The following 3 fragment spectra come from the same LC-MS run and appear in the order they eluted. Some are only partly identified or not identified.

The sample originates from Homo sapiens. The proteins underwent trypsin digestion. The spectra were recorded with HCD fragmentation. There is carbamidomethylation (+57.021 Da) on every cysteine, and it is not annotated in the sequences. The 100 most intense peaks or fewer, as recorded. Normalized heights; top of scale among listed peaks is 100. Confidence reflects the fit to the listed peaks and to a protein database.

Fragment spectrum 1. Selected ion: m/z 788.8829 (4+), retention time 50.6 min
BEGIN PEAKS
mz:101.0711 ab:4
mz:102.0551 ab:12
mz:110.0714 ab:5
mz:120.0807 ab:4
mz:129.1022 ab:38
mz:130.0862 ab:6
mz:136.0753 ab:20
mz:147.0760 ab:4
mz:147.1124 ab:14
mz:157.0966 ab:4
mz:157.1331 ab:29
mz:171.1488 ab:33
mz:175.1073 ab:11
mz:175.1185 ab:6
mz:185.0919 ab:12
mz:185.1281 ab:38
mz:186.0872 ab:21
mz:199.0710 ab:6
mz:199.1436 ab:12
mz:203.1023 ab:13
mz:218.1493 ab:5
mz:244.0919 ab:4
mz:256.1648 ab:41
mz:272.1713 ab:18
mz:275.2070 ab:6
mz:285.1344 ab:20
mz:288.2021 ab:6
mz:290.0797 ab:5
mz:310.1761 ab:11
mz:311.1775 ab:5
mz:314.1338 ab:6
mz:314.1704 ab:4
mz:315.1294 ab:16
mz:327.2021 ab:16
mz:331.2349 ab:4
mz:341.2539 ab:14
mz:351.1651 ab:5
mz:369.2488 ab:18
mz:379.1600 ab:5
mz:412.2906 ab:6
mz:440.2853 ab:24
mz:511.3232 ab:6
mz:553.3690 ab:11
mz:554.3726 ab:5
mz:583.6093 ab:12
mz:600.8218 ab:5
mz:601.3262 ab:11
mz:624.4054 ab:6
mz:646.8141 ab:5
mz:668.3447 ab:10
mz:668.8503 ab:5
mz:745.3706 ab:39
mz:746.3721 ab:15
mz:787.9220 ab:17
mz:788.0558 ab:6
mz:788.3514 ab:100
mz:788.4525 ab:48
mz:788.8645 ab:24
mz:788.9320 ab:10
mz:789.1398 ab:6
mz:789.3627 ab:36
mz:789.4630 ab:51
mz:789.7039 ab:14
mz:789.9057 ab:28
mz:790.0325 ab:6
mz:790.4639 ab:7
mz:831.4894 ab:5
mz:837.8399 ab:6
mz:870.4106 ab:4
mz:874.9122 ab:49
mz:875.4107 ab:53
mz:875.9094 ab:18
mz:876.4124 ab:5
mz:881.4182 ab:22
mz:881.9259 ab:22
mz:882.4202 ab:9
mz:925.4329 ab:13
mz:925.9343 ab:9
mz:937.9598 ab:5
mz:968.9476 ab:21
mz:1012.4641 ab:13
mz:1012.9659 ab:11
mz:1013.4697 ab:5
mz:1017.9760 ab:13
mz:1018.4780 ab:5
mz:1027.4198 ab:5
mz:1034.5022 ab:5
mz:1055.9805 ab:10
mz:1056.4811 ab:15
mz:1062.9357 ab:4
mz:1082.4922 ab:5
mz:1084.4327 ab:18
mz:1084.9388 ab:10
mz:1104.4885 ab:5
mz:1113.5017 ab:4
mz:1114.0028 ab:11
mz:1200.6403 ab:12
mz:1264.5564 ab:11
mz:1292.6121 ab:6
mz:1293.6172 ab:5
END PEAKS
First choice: LAALALASSENSSSTPEECEEMSEKPKKK selected as M+1 - moderate, 80%; alternatively LAALALASSEN[Deamidated]SSSTPEECEEMSEKPKKK - very weak, 10%
Matched peaks for the leading candidate: {"147.1124": "y1", "275.2070": "y2", "874.9122": "y14^2", "583.6093": "y14^3", "925.4329": "y15^2", "968.9476": "y16^2", "1012.4641": "y17^2", "1055.9805": "y18^2", "1264.5564": "y22^2", "185.1281": "b2", "256.1648": "b3", "369.2488": "b4", "440.2853": "b5", "553.3690": "b6", "624.4054": "b7", "129.1022": "y1-18", "130.0862": "y1-17", "1104.4885": "y19-17^2", "157.1331": "a2", "341.2539": "a4", "412.2906": "a5", "327.2021": "int AALA", "102.0551": "E immonium", "554.3726": "b6 isotope", "875.4107": "y14^2 isotope", "875.9094": "y14^2 2nd isotope", "876.4124": "y14^2 3rd isotope", "925.9343": "y15^2 isotope", "1012.9659": "y17^2 isotope", "1013.4697": "y17^2 2nd isotope", "1056.4811": "y18^2 isotope"}

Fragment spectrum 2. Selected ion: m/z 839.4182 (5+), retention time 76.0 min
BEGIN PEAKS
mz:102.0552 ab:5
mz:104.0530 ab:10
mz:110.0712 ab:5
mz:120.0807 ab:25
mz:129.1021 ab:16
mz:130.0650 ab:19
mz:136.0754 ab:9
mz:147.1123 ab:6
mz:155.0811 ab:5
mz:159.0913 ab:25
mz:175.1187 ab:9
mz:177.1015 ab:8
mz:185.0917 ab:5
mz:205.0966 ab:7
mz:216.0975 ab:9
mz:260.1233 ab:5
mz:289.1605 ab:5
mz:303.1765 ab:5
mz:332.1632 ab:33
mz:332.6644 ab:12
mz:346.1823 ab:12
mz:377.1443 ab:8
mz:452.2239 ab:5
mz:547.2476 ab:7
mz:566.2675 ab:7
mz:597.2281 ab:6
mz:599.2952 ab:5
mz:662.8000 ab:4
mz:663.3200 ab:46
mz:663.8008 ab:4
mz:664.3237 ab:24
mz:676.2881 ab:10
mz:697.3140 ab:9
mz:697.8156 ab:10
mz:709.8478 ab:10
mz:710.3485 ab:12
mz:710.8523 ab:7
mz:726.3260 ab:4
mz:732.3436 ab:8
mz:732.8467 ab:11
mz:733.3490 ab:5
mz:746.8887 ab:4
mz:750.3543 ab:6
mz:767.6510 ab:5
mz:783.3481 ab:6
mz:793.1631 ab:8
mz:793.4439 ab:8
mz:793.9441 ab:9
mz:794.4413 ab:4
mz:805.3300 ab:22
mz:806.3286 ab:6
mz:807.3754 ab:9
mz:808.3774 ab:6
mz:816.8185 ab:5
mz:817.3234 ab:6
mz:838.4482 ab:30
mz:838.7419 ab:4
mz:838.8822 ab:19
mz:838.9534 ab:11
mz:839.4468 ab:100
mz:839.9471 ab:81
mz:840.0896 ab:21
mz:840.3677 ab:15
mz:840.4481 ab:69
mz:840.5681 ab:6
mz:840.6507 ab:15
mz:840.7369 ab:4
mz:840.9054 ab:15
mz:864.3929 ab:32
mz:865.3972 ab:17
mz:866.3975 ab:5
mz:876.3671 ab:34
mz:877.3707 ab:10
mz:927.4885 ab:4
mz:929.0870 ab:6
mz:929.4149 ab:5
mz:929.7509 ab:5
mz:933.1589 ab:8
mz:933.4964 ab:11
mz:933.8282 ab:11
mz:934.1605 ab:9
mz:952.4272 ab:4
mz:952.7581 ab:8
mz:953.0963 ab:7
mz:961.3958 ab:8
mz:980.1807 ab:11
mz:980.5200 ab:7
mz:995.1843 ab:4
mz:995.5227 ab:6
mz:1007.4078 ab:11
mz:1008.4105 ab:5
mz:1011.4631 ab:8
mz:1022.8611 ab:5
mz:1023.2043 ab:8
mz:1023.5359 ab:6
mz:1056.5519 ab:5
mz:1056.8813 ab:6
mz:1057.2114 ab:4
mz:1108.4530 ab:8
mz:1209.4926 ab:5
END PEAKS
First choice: VLKRPPNSVVTQHEPAGQNEKPVGSFWTTMAEEDEQR selected as M+1 - strong, 90%
Matched peaks: {"175.1187": "y1", "303.1765": "y2", "547.2476": "y4", "676.2881": "y5", "805.3300": "y6", "876.3671": "y7", "1007.4078": "y8", "1108.4530": "y9", "1209.4926": "y10", "793.4439": "b14^2", "933.1589": "b26^3", "995.1843": "b27^3", "102.0552": "E immonium", "104.0530": "M immonium", "110.0712": "H immonium", "120.0807": "F immonium", "159.0913": "W immonium", "793.9441": "b14^2 isotope", "794.4413": "b14^2 2nd isotope", "806.3286": "y6 isotope", "877.3707": "y7 isotope", "933.4964": "b26^3 isotope", "933.8282": "b26^3 2nd isotope", "934.1605": "b26^3 3rd isotope", "995.5227": "b27^3 isotope", "1008.4105": "y8 isotope"}

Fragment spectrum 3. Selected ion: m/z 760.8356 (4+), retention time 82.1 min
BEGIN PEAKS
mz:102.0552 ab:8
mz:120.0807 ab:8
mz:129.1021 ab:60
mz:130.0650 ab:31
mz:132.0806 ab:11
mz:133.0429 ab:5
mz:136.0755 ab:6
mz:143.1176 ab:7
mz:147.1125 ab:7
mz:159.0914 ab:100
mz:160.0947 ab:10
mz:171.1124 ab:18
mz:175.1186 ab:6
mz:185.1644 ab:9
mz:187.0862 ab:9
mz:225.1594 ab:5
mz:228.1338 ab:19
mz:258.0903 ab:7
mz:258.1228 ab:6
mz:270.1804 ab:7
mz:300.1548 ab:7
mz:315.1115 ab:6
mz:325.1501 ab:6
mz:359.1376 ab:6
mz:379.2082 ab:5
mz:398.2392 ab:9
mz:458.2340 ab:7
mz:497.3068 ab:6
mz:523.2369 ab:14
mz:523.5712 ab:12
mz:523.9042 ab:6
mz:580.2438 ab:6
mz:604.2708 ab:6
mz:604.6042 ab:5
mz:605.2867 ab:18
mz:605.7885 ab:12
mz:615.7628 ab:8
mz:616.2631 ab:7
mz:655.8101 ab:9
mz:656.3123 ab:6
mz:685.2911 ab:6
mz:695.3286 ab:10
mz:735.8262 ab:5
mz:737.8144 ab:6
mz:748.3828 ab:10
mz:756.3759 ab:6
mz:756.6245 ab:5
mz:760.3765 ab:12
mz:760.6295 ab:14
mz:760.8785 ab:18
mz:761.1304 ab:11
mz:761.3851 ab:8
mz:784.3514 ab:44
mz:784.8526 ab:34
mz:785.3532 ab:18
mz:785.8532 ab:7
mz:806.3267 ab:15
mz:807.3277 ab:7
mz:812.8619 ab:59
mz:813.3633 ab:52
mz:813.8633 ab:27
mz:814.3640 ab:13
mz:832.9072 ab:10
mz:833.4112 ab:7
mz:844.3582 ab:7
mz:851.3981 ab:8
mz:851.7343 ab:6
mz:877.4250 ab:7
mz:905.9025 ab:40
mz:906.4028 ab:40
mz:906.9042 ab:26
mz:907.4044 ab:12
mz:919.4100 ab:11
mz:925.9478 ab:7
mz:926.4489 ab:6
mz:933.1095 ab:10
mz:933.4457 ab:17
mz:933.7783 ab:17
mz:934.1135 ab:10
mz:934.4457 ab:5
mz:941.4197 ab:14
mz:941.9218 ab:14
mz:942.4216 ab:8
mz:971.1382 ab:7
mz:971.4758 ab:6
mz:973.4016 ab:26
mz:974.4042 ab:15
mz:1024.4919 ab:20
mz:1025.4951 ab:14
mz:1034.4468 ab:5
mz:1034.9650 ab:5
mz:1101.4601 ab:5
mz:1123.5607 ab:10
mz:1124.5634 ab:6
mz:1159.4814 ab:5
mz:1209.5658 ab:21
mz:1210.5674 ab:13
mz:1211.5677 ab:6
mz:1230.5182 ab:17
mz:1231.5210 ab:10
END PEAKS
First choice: KGGPGSECAEWAWGPCTPSSKDCGVGFR - very strong, 99%
Matched peaks: {"175.1186": "y1", "379.2082": "y3", "695.3286": "y6", "1209.5658": "y11", "605.2867": "y11^2", "655.8101": "y12^2", "735.8262": "y13^2", "784.3514": "y14^2", "523.2369": "y14^3", "812.8619": "y15^2", "905.9025": "y16^2", "604.2708": "y16^3", "941.4197": "y17^2", "844.3582": "b9", "973.4016": "b10", "1159.4814": "b11", "580.2438": "b11^2", "1230.5182": "b12", "615.7628": "b12^2", "258.0903": "int PC", "258.1228": "int WA", "315.1115": "int GPC", "359.1376": "int PCT", "102.0552": "E immonium", "120.0807": "F immonium", "133.0429": "C(cam) immonium", "159.0914": "W immonium", "160.0947": "W immonium isotope", "523.5712": "y14^3 isotope", "523.9042": "y14^3 2nd isotope", "604.6042": "y16^3 isotope", "605.7885": "y11^2 isotope", "616.2631": "b12^2 isotope", "656.3123": "y12^2 isotope", "784.8526": "y14^2 isotope", "785.3532": "y14^2 2nd isotope", "785.8532": "y14^2 3rd isotope", "813.3633": "y15^2 isotope", "813.8633": "y15^2 2nd isotope", "814.3640": "y15^2 3rd isotope", "906.4028": "y16^2 isotope", "906.9042": "y16^2 2nd isotope", "907.4044": "y16^2 3rd isotope", "941.9218": "y17^2 isotope", "942.4216": "y17^2 2nd isotope", "974.4042": "b10 isotope", "1210.5674": "y11 isotope", "1211.5677": "y11 2nd isotope", "1231.5210": "b12 isotope"}